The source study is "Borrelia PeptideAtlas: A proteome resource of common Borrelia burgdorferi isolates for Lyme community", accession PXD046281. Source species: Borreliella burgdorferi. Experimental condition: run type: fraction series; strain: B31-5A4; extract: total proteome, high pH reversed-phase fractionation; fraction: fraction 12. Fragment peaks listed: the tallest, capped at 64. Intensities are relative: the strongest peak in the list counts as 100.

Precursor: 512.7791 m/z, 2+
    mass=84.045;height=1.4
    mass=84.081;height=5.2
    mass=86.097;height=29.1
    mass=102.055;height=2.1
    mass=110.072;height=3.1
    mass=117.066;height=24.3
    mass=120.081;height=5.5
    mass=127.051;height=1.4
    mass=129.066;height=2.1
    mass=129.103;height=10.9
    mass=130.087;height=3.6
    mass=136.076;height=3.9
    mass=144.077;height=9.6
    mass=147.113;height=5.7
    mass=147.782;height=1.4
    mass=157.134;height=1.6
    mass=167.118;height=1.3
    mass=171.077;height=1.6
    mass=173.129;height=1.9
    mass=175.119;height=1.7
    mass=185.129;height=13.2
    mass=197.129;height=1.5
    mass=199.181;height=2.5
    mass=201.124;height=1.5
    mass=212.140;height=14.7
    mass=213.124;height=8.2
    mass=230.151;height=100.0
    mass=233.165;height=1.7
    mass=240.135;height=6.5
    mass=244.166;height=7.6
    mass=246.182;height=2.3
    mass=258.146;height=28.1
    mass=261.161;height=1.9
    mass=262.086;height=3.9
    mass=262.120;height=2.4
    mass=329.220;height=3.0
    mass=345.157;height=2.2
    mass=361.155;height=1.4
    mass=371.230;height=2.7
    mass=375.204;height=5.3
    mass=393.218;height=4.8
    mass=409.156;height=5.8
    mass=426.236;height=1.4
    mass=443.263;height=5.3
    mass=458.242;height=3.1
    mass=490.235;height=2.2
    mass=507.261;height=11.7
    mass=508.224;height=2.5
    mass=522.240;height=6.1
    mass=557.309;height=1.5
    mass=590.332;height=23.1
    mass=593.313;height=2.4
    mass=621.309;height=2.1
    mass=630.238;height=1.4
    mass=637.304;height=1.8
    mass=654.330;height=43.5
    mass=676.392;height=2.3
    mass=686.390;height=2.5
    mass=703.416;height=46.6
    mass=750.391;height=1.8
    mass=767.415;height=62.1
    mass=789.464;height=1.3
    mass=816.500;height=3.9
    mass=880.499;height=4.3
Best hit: KEINLLS[+79.9663]K
Estimated probability: 95%
Modifications: phosphorylation on S7; Theoretical neutral mass: 1023.5366 Da; Mass error: +6.9 ppm; Explained intensity: 55%; Bonds covered: 3 of 7; Precursor neutral mass: 1023.544 Da
Annotated peaks: immonium E-H2O at 84.045; immonium K-NH3 at 84.081; immonium L/I at 86.097; immonium E at 102.055; y1-H2O+ at 129.103; y1-NH3+ at 130.087; y1+ at 147.113; a2+ at 230.151; b2-H2O+ at 240.135; b2+ at 258.146; y3-H3PO4+ at 329.220; b3+ at 371.230; y6-H2O++ at 375.204; internal NLLS[+79.9663] at 508.224; y5-NH3+ at 637.304; y5+ at 654.330; y6+ at 767.415